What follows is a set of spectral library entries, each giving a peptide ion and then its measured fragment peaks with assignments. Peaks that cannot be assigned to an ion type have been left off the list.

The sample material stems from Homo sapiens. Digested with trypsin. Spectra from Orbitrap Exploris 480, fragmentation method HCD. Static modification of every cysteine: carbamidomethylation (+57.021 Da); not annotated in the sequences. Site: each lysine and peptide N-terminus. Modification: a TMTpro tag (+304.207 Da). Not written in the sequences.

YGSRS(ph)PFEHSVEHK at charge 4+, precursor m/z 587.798
110.071 10000 imm H
120.081 978 imm F
249.098 698 int(EH-H2O)
267.109 1000 int(EH)
294.693 4094 y2^2
305.214 1852 intact tag
350.209 1122 y3-H2O^2
359.214 794 y3^2
384.720 953 b4^2
419.231 3518 b5-H3PO4^2
451.320 7959 y1
452.265 627 y5^2
468.219 1504 b5^2
468.277 531 b1
482.556 1045 b9^3
511.566 588 b10^3
520.794 656 y6^2
563.303 1212 parent-H3PO4^4
563.553 820 parent-H3PO4^4 isotope
590.278 775 b7^2
605.813 2217 b8-H3PO4^2
612.331 525 b3
654.800 3237 b8^2
674.342 1132 b9-H3PO4^2
707.376 1056 y9^2
717.422 2324 y3
717.858 1685 b10-H3PO4^2
723.330 620 b9^2
757.840 805 b10-H2O^2
767.394 697 b11-H3PO4^2
816.487 866 y4
831.913 1428 b12-H3PO4^2
837.459 612 b5-H3PO4
903.523 684 y5
Probability correct: 0.99

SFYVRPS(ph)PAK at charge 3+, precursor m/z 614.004
112.087 3872 imm R-NH3
120.081 2683 imm F
136.076 1598 imm Y
305.214 5953 intact tag
392.247 1783 b1
451.320 8596 y1
479.277 4867 b5^2
522.358 1520 y2
527.803 1029 b6^2
539.316 2237 b2
562.313 10000 b7-H3PO4^2
581.345 4839 parent-H3PO4^3
619.410 8524 y3
702.378 3689 b3
785.484 1773 y5-H3PO4
940.522 2165 b5-NH3
Probability correct: 0.99

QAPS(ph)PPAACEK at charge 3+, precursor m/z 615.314
305.214 2092 intact tag
433.273 4136 b1
451.320 5010 y1
476.315 1246 a2
504.310 10000 b2
538.793 380 y7^2
562.351 545 y2-H2O
580.362 2578 y2
582.660 498 parent-H3PO4^3
670.384 2791 b4-H3PO4
740.393 2371 y3
811.429 1803 y4
882.470 944 y5
979.519 1949 y6
Probability correct: 0.99